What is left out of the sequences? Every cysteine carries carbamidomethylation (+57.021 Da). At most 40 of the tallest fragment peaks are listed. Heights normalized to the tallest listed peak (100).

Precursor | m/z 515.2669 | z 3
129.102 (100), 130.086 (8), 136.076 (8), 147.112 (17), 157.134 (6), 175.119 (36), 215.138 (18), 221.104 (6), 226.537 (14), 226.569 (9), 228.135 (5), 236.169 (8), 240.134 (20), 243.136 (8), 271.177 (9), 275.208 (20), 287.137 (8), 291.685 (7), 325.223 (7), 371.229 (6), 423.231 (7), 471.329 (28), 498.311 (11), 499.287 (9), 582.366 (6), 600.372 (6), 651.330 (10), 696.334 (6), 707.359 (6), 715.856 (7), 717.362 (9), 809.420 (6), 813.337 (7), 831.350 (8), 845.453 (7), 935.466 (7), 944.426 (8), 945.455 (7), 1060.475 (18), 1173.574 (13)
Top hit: IEKIDDDDEPVKK
Certainty: 0.99
Could also be: nothing close
Monoisotopic mass: 1542.7777 Da
Precursor mass error: +0.7 ppm
Intensity explained: 60%
Bonds covered: 9 of 12
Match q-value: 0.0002
Neutral mass: 1542.779 Da
Order not fixed by the main ion series: P10-V11
Interpreted peaks:
129.102 (100) [y1-H2O], 130.086 (8) [y1-NH3], 136.076 (8) [?], 147.112 (17) [y1], 157.134 (6) [?], 175.119 (36) [?], 215.138 (18) [a2], 221.104 (6) [?], 226.537 (14) [?], 226.569 (9) [?], 228.135 (5) [?], 236.169 (8) [y4^2+], 240.134 (20) [?], 243.136 (8) [b2], 271.177 (9) [?], 275.208 (20) [y2], 287.137 (8) [?], 291.685 (7) [y5-H2O^2+], 325.223 (7) [int(PVK)], 371.229 (6) [b3], 423.231 (7) [?], 471.329 (28) [y4], 498.311 (11) [?], 499.287 (9) [?], 582.366 (6) [y5-H2O], 600.372 (6) [y5], 651.330 (10) [y11^2+], 696.334 (6) [?], 707.359 (6) [?], 715.856 (7) [y12^2+], 717.362 (9) [?], 809.420 (6) [?], 813.337 (7) [?], 831.350 (8) [?], 845.453 (7) [?], 935.466 (7) [?], 944.426 (8) [b8], 945.455 (7) [y8], 1060.475 (18) [y9], 1173.574 (13) [y10]

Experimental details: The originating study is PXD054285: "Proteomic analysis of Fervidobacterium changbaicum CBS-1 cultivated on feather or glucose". Organism(s): Fervidobacterium changbaicum. Experimental condition: strain: CBS-1; genome: CP026721. Protease for the digest: trypsin. Tandem mass spectra were obtained on Orbitrap Exploris 480.